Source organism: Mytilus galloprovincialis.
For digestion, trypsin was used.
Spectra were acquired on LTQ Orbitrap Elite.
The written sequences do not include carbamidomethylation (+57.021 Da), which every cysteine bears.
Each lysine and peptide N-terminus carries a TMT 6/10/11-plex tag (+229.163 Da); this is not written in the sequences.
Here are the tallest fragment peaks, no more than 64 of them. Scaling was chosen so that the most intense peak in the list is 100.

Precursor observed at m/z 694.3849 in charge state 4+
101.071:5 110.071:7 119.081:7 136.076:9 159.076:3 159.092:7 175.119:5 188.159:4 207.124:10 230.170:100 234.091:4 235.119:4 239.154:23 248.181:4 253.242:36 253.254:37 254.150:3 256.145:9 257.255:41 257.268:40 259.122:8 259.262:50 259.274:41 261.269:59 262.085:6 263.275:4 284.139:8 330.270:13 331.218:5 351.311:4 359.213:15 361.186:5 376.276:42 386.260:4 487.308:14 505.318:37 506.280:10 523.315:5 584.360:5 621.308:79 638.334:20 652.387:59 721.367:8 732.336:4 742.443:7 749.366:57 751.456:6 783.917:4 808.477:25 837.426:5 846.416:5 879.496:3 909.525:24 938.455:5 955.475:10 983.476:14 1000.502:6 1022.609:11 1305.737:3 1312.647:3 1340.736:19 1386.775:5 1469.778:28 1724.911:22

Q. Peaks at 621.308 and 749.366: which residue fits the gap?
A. Gap 128.058: glutamine (Q), residue mass 128.059.

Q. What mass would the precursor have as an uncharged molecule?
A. The m/z less the proton mass (1.00728), all multiplied by 4, is 2773.510 Da.

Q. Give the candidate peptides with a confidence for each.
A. EFDQPHKEPWLTGVFEK
How sure: 0.99

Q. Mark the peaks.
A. y1 +K at 376.276; y2 +E at 505.318; y3 +F at 652.387; y4 +V at 751.456; y5 +G at 808.477; y6 +T at 909.525; y7 +L at 1022.609; y9 +PW at 1305.737; b1 +E at 359.213; b2 +F at 506.280; b3 +D at 621.308; b4 +Q at 749.366; b5 +P at 846.416; b6 +H at 983.476; b7 +K at 1340.736; b8 +E at 1469.778; b9++ +P at 783.917; y2-H2O at 487.308; b4-NH3 at 732.336; a1 at 331.218; a4 at 721.367; internal TG at 159.076; internal PH-CO at 207.124; internal PH at 235.119; internal PW-CO at 256.145; internal PW at 284.139; internal KEP at 584.360; immonium Q at 101.071; immonium H at 110.071; immonium W at 159.092; intact tag at 230.170

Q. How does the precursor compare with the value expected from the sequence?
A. Computed m/z 694.3835, giving +2.1 ppm error.